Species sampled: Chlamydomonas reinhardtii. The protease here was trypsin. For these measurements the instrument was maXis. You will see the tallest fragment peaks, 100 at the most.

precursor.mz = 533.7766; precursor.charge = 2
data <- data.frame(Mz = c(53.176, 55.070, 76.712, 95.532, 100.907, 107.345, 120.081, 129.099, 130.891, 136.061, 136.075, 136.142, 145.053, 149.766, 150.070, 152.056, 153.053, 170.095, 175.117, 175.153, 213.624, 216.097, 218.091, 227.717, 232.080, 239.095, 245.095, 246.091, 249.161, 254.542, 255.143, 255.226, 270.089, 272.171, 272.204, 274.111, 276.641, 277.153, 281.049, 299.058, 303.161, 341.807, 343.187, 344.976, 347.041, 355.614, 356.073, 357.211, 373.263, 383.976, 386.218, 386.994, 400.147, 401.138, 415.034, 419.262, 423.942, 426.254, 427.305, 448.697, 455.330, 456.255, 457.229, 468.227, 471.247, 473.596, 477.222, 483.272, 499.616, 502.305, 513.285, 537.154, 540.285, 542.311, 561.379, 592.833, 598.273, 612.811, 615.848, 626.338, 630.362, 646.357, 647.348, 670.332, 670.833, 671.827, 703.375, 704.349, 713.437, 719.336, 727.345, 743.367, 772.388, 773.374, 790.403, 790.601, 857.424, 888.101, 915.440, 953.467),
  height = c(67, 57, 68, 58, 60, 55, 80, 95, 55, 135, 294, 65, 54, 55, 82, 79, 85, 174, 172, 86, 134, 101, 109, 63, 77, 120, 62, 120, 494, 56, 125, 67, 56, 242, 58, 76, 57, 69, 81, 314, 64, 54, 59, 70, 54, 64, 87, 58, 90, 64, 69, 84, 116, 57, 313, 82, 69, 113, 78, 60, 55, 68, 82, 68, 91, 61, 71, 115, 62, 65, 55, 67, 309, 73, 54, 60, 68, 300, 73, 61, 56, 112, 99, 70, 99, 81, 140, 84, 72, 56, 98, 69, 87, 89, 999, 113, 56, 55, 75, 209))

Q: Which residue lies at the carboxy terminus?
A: Arginine, i.e. R.

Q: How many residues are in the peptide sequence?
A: 10 residues.

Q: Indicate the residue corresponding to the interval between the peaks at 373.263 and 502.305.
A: A gap of 129.042 fits glutamate (E), residue mass 129.043.

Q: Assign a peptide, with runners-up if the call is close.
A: LYSGSGEVVR [firm, 99%]

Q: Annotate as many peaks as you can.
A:
  175.117 y1
  373.263 y3
  502.305 y4
  646.357 y6
  703.375 y7
  790.403 y8
  953.467 y9
  277.153 b2
  343.187 y7-H2O^2
  772.388 y8-H2O
  773.374 y8-NH3
  468.227 y9-H2O^2
  249.161 a2
  136.075 imm. Y